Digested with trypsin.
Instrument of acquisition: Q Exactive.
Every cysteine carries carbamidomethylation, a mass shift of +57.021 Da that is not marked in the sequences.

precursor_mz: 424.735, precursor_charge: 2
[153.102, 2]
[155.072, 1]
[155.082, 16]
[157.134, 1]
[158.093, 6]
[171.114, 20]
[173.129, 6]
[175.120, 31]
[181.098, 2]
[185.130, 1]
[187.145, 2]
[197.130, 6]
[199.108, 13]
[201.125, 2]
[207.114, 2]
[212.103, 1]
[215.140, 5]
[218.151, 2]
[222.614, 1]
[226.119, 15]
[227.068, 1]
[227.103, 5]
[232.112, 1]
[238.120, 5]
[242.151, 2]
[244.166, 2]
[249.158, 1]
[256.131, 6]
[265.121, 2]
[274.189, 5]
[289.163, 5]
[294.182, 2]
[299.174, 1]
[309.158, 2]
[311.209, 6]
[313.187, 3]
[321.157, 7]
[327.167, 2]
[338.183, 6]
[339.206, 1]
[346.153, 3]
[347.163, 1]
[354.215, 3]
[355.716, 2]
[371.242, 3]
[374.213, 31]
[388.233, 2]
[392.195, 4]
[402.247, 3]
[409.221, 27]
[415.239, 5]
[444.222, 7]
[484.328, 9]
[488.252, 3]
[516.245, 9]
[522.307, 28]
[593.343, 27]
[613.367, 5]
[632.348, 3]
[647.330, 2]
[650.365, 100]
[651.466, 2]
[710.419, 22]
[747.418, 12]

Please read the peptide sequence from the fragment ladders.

Precursor (2+) at m/z 424.735: neutral mass 847.455 Da.

y series, C-terminal residue first, counted from water plus a proton (19.018):
y1 175.120: +156.102 = R
y2 338.183: +163.063 = Y
y3 409.221: +71.038 = A
y4 522.307: +113.086 = L/I
y5 593.343: +71.036 = A
y6 650.365: +57.022 = G
y7 747.418: +97.053 = P
The last y ion falls 101.04 short of MH+, which corresponds to T

The b-ion series, read from the N-terminus, with a start of 1.007 (one proton):
b2 199.108: +198.101 = a gap consistent with P + T
b3 256.131: +57.023 = G
b4 327.167: +71.036 = A

Calculated mass 847.455 Da; matched peptide TPGAIAYR. Telling L from I takes more than these masses.

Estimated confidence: 0.99
Peaks accounted for: 155.082 int PG; 157.134 int AI-CO; 158.093 y1-NH3; 171.114 a2; 175.120 y1; 181.098 b2-H2O; 185.130 int AI; 199.108 b2; 226.119 int PGA; 238.120 b3-H2O; 242.151 int GAI; 256.131 b3; 299.174 a4; 309.158 b4-H2O; 313.187 int GAIA; 321.157 y2-NH3; 327.167 b4; 338.183 y2; 339.206 int PGAI; 374.213 y7^2+; 392.195 y3-NH3; 409.221 y3; 522.307 y4; 593.343 y5; 650.365 y6; 747.418 y7